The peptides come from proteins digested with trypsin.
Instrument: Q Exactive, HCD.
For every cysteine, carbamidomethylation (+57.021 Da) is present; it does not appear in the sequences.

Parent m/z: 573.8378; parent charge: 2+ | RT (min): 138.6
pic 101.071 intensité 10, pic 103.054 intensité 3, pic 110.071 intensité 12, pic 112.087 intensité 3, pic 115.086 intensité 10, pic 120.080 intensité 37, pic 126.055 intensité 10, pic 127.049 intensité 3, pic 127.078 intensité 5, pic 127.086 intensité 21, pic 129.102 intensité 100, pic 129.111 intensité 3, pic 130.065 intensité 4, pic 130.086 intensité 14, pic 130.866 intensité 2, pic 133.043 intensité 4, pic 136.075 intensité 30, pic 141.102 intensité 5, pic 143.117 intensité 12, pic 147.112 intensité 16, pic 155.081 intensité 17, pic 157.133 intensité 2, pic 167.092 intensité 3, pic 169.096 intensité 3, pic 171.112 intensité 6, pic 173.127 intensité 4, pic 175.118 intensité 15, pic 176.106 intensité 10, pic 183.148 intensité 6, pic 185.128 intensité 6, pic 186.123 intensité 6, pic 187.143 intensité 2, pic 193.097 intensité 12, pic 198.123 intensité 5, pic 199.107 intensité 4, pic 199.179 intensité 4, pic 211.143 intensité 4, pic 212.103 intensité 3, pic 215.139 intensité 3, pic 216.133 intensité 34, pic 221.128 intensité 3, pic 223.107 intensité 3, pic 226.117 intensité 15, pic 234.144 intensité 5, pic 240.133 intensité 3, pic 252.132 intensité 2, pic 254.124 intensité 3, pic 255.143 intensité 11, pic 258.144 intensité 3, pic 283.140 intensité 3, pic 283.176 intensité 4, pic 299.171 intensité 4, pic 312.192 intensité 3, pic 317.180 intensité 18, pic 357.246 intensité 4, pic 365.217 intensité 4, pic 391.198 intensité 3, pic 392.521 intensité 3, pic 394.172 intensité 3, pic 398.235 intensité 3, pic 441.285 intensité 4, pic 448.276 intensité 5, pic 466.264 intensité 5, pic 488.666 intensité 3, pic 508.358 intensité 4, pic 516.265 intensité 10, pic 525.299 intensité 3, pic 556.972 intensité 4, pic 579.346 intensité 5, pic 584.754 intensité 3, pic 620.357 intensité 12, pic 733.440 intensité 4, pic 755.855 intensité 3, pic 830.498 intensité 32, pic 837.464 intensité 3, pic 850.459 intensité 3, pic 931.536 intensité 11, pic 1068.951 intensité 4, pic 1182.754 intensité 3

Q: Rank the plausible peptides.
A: SKTPLTATLSK
Confidence in the match: 0.99

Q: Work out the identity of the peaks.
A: y1-H2O (129.10) | y1-NH3 (130.09) | y1 (147.11) | b2-H2O (198.12) | b2-NH3 (199.11) | b2 (216.13) | y2 (234.14) | b3-H2O (299.17) | internal TPL (312.19) | b3 (317.18) | y4 (448.28) | y6 (620.36) | y7 (733.44) | y8 (830.50) | y9 (931.54)

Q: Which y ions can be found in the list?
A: y1, y2, y4, y6, y7, y8 and y9.

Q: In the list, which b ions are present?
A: b2 and b3.

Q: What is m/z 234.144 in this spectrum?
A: Peak at m/z 234.144, assigned y2: the last 2 residues (SK), charge 1+.

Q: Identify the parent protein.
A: Immunoglobulin heavy constant alpha 1 (IGHA1, P01876, Homo sapiens), residues 211 to 221.